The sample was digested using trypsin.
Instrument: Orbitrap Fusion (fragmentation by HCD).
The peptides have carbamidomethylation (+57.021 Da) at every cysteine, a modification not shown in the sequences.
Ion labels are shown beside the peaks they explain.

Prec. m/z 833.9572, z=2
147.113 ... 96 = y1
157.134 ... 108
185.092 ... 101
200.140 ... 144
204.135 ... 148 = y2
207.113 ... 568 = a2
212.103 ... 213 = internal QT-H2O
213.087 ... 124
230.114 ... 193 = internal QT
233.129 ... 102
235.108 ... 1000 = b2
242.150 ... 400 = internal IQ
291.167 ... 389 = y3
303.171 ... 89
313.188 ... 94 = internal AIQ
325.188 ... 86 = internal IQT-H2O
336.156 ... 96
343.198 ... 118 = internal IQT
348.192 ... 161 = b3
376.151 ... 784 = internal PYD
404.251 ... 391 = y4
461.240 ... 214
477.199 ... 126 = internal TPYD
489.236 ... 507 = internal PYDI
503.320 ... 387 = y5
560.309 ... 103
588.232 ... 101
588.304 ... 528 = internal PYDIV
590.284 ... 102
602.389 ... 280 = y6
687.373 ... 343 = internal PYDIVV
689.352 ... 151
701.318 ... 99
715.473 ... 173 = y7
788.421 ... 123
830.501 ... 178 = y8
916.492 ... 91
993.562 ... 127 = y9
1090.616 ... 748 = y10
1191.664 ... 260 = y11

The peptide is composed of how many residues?
15 residues.

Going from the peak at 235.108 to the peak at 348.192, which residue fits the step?
The gap is 113.084, which matches leucine or isoleucine (L/I), residue mass 113.084.

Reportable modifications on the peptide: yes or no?
None.

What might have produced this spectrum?
YAIQTPYDIVVLSGK
Confidence in the match: 99%

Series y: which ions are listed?
y1, y2, y3, y4, y5, y6, y7, y8, y9, y10 and y11.

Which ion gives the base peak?
m/z 235.108: b2, the first 2 residues (YA), charge 1+.

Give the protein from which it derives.
Formiminotransferase-cyclodeaminase (HMPREF0397_0587, D5RBK2), residues 118 to 132.

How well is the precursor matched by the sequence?
That is an error of +1.2 ppm, since the calculated m/z is 833.9562.